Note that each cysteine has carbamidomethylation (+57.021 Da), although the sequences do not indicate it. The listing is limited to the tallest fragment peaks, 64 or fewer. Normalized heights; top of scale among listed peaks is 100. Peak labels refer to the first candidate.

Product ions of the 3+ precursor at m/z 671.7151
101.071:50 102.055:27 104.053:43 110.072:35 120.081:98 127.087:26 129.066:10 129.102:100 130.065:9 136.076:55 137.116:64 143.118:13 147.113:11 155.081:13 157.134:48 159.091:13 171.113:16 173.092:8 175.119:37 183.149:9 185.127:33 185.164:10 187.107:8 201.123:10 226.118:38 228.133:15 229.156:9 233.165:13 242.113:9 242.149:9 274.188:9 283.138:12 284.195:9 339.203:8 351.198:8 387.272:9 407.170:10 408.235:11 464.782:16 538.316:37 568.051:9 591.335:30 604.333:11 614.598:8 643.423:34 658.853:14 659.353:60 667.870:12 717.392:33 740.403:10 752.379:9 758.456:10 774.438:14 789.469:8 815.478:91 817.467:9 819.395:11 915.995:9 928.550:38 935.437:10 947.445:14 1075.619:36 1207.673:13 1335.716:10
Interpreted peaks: 175.119 -> y1 +R; 274.188 -> y2 +V; 387.272 -> y3 +L; 643.423 -> y6 +GAK; 758.456 -> y7 +D; 815.478 -> y8 +G; 408.235 -> y8 2+; 928.550 -> y9 +I; 464.782 -> y9 2+; 1075.619 -> y10 +F; 538.316 -> y10 2+; 667.870 -> y12 2+ +QM; 717.392 -> y13 2+ +V; 591.335 -> y16 3+ +PQL; 185.127 -> b2 +LA; 242.149 -> b3 +G; 339.203 -> b4 +P; 658.853 -> y12-H2O 2+; 659.353 -> y12-NH3 2+; 789.469 -> b8-H2O; 157.134 -> a2; 127.087 -> internal GP-CO; 129.066 -> internal AG; 143.118 -> internal IG-CO; 155.081 -> internal GP; 171.113 -> internal IG; 226.118 -> internal PQ; 228.133 -> internal VQ; 283.138 -> internal GPQ; 101.071 -> immonium Q; 104.053 -> immonium M; 120.081 -> immonium F
Candidates:
  LAGPQLVQMFIGDGAKLVR | 0.99
Elemental formula: C91H153N25O24S; Precursor mass error: -0.3 ppm; Explained intensity: 62%; Cleavages seen: 13 of 18; Protein: 26S proteasome regulatory subunit 6A (PSMC3, P17980); Precursor neutral mass: 2012.123 Da

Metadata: Sample origin: Homo sapiens. Experimental condition: material: cell lysate; method: SILAC, Q Exactive; silac pair: MCF-10A vs MCF-7. The sample was digested using trypsin. Fragmentation | HCD.